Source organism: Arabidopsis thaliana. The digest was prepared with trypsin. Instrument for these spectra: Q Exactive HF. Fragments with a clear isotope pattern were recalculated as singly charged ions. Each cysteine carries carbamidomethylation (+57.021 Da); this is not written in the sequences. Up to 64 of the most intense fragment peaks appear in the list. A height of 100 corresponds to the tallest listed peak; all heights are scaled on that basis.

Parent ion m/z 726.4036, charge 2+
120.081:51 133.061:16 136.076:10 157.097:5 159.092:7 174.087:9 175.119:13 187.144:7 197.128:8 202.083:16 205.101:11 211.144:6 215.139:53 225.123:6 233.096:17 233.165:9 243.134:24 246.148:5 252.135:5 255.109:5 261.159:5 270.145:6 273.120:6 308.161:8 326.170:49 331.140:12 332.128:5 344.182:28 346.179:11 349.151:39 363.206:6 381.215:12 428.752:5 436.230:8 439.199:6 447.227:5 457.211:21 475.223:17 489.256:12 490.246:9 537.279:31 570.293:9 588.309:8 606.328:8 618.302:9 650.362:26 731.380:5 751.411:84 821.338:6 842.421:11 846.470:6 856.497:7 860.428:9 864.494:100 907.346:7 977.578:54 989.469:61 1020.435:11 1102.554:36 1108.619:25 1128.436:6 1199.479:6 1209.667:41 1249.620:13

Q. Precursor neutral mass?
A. The calculation (m/z − 1.00728) × 2 returns 1450.793 Da.

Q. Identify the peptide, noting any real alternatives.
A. EITMLLTLTNFR
ID confidence: very high
Competing matches: none

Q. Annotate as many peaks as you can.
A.
864.49,y(7)
751.41,y(6)
977.58,y(8)
215.14,a(2)
120.08,imm F
326.17,b(3)-H2O
1209.67,y(10)
537.28,y(4)
344.18,b(3)
650.36,y(5)
1108.62,y(9)
243.13,b(2)
457.21,b(4)-H2O
233.10,int TM
475.22,b(4)
175.12,y(1)
346.18,int ITM
205.10,int TM-CO
570.29,b(5)-H2O
436.23,y(3)
588.31,b(5)
225.12,b(2)-H2O
447.23,a(4)